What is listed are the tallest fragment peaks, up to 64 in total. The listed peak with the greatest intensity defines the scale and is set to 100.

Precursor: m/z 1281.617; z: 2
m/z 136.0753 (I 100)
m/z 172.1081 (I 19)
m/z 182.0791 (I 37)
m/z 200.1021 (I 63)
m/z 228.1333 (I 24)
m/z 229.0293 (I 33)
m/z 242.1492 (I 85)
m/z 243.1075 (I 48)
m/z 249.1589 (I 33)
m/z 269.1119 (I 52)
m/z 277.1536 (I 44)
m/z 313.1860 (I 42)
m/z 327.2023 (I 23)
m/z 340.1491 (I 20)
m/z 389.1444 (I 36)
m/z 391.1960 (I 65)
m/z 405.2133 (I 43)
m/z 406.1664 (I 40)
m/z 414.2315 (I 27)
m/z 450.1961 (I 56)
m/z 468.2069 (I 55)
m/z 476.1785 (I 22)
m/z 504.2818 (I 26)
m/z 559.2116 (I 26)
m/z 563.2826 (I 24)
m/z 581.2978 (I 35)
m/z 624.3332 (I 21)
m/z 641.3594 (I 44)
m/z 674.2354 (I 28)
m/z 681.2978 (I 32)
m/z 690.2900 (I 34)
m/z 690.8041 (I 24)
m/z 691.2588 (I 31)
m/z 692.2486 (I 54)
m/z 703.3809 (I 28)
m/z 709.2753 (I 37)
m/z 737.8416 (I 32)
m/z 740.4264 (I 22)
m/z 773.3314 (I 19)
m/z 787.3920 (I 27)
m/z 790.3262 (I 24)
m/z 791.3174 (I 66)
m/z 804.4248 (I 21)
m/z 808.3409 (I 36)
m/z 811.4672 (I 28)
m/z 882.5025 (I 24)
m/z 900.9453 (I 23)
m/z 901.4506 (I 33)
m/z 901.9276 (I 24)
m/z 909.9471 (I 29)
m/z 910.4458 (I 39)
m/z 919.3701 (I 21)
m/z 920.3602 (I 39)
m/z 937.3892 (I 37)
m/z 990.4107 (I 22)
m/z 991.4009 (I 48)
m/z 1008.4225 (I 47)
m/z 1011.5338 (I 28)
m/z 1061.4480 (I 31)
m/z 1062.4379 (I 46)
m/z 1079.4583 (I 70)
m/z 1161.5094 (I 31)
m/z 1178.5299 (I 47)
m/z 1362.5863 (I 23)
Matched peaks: 182.0791 is y1; 269.1119 is y2; 340.1491 is y3; 468.2069 is y4; 243.1075 is b2; 406.1664 is b3; 709.2753 is b6; 808.3409 is b7; 937.3892 is b8; 1008.4225 is b9; 1079.4583 is b10; 1178.5299 is b11; 450.1961 is y4-H2O; 563.2826 is y5-H2O; 389.1444 is b3-NH3; 476.1785 is b4-NH3; 691.2588 is b6-H2O; 692.2486 is b6-NH3; 790.3262 is b7-H2O; 791.3174 is b7-NH3; 919.3701 is b8-H2O; 920.3602 is b8-NH3; 990.4107 is b9-H2O; 991.4009 is b9-NH3; 1061.4480 is b10-H2O; 1062.4379 is b10-NH3; 1161.5094 is b11-NH3; 1362.5863 is b13-NH3; 172.1081 is QA-CO internal; 200.1021 is QA internal; 228.1333 is NL internal; 242.1492 is LQ internal; 249.1589 is LY-CO internal; 277.1536 is LY internal; 313.1860 is LQA internal; 327.2023 is LVN internal; 391.1960 is NLY internal; 405.2133 is YLQ internal; 414.2315 is VNSL internal; 504.2818 is NLYL internal; 136.0753 is immonium Y
ID: QNYSTDVEAAVNSLVNLYLQASY (99%)
Calculated monoisotopic mass: 2561.2286 Da
Matched intensity: 72%
Bonds covered: 12 of 22
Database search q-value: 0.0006
Source protein: Ferritin light chain (FTL, P02792)
Precursor neutral mass: 2561.219 Da
Peptide ends: one end was not made by the enzyme

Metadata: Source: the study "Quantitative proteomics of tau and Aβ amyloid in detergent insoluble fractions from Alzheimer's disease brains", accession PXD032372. Sample from Homo sapiens. Enzymatic digestion was performed using trypsin. Acquired on Orbitrap Eclipse with HCD.